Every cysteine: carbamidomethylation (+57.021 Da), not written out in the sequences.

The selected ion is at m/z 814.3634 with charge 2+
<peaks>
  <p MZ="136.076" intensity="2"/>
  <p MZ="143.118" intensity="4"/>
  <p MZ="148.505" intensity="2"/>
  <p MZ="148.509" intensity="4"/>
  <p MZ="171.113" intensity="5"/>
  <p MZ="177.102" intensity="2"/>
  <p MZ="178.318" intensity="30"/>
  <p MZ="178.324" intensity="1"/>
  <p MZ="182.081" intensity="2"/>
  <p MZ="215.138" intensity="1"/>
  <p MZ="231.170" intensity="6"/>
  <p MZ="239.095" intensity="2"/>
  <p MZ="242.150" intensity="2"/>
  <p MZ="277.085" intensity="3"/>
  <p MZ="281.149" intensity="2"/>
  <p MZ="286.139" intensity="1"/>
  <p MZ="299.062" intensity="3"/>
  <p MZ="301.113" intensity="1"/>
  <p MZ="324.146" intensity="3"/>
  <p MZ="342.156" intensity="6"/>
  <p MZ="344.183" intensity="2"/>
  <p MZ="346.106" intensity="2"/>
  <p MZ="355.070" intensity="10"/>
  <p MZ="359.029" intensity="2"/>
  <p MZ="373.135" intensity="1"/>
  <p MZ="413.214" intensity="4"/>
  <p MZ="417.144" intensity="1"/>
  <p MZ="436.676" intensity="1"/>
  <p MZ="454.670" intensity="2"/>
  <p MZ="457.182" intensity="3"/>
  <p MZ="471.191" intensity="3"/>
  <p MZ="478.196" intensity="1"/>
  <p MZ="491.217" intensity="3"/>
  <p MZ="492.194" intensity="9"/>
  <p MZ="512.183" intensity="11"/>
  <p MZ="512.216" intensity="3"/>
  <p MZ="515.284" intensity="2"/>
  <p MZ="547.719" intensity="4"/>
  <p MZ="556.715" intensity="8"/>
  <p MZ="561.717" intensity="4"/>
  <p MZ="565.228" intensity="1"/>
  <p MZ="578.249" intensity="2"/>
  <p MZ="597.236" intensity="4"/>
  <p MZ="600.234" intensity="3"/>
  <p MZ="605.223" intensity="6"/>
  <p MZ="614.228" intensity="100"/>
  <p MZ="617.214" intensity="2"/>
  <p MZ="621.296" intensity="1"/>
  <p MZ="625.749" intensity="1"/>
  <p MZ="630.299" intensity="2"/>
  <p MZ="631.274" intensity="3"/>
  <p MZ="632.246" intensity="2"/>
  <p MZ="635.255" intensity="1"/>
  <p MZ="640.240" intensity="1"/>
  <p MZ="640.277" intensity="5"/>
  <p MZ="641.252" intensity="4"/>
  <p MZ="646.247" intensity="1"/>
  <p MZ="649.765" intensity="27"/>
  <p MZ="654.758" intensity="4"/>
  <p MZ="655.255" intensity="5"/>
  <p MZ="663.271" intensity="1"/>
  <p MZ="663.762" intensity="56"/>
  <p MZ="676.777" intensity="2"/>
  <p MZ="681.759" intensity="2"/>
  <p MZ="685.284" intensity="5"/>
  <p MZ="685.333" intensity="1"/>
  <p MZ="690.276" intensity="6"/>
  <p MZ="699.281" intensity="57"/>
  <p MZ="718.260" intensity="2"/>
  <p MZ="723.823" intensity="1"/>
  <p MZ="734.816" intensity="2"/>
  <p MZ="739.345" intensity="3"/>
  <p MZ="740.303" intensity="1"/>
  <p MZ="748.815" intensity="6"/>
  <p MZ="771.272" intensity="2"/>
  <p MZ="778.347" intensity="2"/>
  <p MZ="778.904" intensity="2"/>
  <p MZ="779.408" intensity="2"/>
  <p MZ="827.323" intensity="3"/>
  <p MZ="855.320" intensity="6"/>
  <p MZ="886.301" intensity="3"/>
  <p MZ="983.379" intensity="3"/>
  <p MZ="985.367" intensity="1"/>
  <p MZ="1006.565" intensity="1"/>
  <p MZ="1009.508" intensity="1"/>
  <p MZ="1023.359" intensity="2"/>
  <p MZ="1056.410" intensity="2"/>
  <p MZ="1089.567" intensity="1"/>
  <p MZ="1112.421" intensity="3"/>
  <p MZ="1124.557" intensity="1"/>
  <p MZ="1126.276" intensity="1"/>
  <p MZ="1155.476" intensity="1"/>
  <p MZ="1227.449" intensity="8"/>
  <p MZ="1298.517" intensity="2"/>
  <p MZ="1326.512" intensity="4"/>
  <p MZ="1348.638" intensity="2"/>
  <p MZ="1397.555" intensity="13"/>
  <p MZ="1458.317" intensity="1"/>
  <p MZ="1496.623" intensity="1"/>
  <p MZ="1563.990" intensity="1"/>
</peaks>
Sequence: GFHDCTHQEDVAVI, 99%
Modifications: only the fixed ones
Molecular formula: C69H102N20O24S
Intensity explained: 61%
Bond coverage: 11 of 13
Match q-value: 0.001
Protein: CD5 antigen-like (CD5L, O43866)
Species: Homo sapiens
Precursor neutral mass: 1626.712 Da
Order not fixed by the main ion series: G1-H3
Explained peaks:
- b10²⁺, 614.228
- b12²⁺, 699.281
- b11²⁺, 663.762
- b12, 1397.555
- b8²⁺, 492.194
- b10, 1227.449
- b9²⁺, 556.715
- y2, 231.170
- b12-H2O²⁺, 690.276
- b7, 855.320
- b10-H2O²⁺, 605.223
- b13²⁺, 748.815
- b3, 342.156
- b11-NH3²⁺, 655.255
- int VA, 171.113
- b11-H2O²⁺, 654.758
- int VA-CO, 143.118
- b11, 1326.512
- b3-H2O, 324.146
- b9, 1112.421
- b8, 983.379
- a7, 827.323
- b4, 457.182
- b6, 718.260
- a11, 1298.517
- a2, 177.102
- b5, 617.214
- int DVA, 286.139
- int QED, 373.135
- b13, 1496.623
- b13-NH3²⁺, 740.303

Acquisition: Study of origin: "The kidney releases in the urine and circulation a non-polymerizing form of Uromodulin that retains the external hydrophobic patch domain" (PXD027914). Species of origin: Homo sapiens. Conditions of this sample: method: Orbitrap Fusion Lumos, chymotrypsin digest, EThcD. Proteolysis was carried out with chymotrypsin. These are HCD spectra.